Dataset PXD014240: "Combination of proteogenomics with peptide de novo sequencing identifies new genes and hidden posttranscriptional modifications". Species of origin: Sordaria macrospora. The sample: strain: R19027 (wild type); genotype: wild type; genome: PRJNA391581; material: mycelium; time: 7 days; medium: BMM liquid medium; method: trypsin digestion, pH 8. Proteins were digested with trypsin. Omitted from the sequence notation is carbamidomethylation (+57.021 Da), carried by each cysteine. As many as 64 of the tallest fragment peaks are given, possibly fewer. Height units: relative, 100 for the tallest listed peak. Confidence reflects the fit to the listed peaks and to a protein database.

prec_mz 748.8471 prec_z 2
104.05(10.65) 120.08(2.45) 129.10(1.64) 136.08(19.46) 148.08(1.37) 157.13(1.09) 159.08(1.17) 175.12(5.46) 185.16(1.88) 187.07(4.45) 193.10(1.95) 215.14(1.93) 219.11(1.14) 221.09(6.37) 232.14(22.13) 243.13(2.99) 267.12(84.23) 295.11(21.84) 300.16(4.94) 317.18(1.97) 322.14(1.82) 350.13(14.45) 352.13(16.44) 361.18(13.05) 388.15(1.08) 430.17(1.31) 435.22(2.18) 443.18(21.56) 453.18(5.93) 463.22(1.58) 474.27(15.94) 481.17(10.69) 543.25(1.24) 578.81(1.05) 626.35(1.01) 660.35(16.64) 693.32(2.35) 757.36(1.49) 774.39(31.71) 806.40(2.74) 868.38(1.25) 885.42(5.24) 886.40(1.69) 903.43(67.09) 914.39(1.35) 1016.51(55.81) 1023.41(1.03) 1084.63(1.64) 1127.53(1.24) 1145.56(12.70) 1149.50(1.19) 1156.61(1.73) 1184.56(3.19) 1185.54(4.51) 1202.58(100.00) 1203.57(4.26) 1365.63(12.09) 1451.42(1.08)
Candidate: MYGEIENWLEGR
Confidence: 0.99
Other possibilities: -
Monoisotopic mass: 1495.6766 Da | Precursor error: +2.1 ppm | Explained intensity: 86% | Protein match: SnoaL-like domain-containing protein (SMACR_02086, A0A8S8ZMU2) | Location: 209-220 | Precursor neutral mass: 1495.680 Da | Residues the ladder does not order: M1-Y2
Marked peaks:
ion	m/z
y1	175.12
y2	232.14
y3	361.18
y4	474.27
y5	660.35
y6	774.39
y7	903.43
y8	1016.51
y9	1145.56
y10	1202.58
b2	295.11
b3	352.13
b4	481.17
b8	1023.41
y6-NH3	757.36
y7-H2O	885.42
y7-NH3	886.40
y10-NH3	1185.54
a2	267.12
a4	453.18
int. GE-CO	159.08
int. GE	187.07
int. YG-CO	193.10
int. EI-CO	215.14
int. YG	221.09
int. EI	243.13
int. GEI	300.16
int. YGE	350.13
int. ENW	430.17
int. IENW	543.25
immonium Y	136.08